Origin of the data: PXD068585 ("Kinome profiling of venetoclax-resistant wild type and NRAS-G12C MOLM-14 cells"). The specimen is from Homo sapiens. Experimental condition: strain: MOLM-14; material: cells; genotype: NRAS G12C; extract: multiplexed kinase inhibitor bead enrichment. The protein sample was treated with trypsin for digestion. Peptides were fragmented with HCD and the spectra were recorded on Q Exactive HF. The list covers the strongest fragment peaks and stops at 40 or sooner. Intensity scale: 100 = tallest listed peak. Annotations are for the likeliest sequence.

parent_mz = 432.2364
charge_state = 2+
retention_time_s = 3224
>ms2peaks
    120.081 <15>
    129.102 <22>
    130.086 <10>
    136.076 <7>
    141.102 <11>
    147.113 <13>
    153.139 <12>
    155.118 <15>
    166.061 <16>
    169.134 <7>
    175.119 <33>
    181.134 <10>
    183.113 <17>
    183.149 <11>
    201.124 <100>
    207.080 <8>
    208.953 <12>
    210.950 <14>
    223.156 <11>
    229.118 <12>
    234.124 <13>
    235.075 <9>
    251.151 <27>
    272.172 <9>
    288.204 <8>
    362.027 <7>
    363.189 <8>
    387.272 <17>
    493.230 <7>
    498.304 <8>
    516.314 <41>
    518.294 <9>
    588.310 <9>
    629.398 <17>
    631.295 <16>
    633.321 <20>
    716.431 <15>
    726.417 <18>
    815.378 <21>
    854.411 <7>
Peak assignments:
175.119: y1
183.113: b2-H2O
201.124: b2
288.204: y2
387.272: y3
498.304: y4-H2O
516.314: y4
Best candidate: LSM(ox)EVLR
Confidence: 0.75
Could also be: M(ox)LSEVLR (0.25)
Measured neutral mass: 862.458 Da